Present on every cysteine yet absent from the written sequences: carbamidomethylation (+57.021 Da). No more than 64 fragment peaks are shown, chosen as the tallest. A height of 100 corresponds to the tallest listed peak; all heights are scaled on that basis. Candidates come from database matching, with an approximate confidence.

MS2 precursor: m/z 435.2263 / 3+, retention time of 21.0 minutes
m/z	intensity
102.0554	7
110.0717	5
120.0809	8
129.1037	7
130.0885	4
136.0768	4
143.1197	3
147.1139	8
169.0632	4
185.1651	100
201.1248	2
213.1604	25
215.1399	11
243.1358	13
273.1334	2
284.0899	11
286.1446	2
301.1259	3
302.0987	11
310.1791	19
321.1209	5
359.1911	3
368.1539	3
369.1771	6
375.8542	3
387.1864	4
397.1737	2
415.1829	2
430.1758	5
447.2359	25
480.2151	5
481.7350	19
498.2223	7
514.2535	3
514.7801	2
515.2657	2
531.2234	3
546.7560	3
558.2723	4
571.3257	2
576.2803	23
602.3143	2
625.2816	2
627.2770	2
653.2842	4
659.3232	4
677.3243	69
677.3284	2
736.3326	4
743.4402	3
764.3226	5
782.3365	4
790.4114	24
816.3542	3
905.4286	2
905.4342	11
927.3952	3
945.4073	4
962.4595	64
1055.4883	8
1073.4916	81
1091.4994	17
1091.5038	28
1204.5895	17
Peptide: VIEGDLTEHYK [strong]
Monoisotopic mass: 1302.6456 Da; Matched intensity: 81%; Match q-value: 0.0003; Protein match: MLP-like protein 43 isoform X2 (E5676_scaffold577G00060, A0A5D3DIZ6); Residues: 87-97; Protein's organism: Cucumis melo; Observed mass: 1302.657 Da; Residues the ladder does not order: none
Identified fragments:
mz,ion
102.0554,Imm-E
110.0717,Imm-H
129.1037,y1-H2O
130.0885,y1-NH3
136.0768,Imm-Y
147.1139,y1
185.1651,a2
213.1604,b2
215.1399,int(LT)
243.1358,int(IE)
284.0899,int(EGD-H2O)
302.0987,int(EGD)
310.1791,y2
387.1864,int(GDLT)
415.1829,int(IEGD)
430.1758,int(EHY)
447.2359,y3
481.7350,y8++
514.2535,b5
531.2234,int(TEHY)
558.2723,y4-H2O
576.2803,y4
659.3232,y5-H2O
677.3243,y5
790.4114,y6
905.4342,y7
962.4595,y8
1073.4916,y9-H2O
1091.4994,y9
1204.5895,y10

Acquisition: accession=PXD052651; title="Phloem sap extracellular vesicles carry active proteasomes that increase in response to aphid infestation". The sample material stems from Cucumis melo var. momordica. Recorded for this sample: material: phloem sap extracellular vesicles. Digestion enzyme: trypsin. Mass spectrometer used: TripleTOF 5600.